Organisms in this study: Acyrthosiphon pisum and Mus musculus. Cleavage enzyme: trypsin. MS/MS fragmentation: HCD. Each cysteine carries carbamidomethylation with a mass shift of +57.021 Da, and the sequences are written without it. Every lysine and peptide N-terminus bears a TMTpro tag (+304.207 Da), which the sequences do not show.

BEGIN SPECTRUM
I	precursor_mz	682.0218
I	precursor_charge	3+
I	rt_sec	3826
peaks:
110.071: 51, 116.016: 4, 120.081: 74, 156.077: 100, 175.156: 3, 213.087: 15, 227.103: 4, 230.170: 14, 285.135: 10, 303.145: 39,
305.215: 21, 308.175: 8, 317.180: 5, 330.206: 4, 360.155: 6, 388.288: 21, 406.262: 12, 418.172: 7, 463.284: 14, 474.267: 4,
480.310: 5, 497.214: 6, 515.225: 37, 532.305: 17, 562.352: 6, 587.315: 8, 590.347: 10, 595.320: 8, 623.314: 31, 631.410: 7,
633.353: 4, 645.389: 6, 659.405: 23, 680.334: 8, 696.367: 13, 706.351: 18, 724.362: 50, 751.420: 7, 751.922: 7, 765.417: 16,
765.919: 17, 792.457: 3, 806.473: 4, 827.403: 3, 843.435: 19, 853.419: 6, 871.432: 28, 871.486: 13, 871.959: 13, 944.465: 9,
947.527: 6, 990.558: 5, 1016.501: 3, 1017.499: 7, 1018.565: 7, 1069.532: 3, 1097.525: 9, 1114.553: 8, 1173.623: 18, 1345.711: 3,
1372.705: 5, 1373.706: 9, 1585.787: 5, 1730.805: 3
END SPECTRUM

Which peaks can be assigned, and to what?
- 156.077: y1
- 303.145: y2
- 418.172: y3
- 515.225: y4
- 947.527: y5
- 474.267: y5++
- 1173.623: y7
- 587.315: y7++
- 406.262: b1
- 463.284: b2
- 623.314: b3
- 724.362: b4
- 871.432: b5
- 1097.525: b7
- 765.417: b8++
- 285.135: y2-H2O
- 497.214: y4-H2O
- 706.351: b4-H2O
- 853.419: b5-H2O
- 595.320: a3
- 696.367: a4
- 843.435: a5
- 1069.532: a7
- 213.087: internal PD
- 227.103: internal PE
- 360.155: internal PDF
- 562.352: internal EK
- 645.389: internal KPD
- 659.405: internal PEK
- 792.457: internal KPDF
- 806.473: internal FPEK
- 871.486: internal PEKPD
- 110.071: immonium H
- 120.081: immonium F
- 305.215: whole tag
- 765.919: b8++ isotope

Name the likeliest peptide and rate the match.
TGCTFPEKPDFH 99%

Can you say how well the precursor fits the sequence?
Calculated m/z 682.0200 implies an error of +2.7 ppm.

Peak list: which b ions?
b1, b2, b3, b4, b5, b7 and b8.

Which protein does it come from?
Adenosine kinase (Adk, P55264, Mus musculus), residues 350 to 361.

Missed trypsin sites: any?
Missed cleavages: none.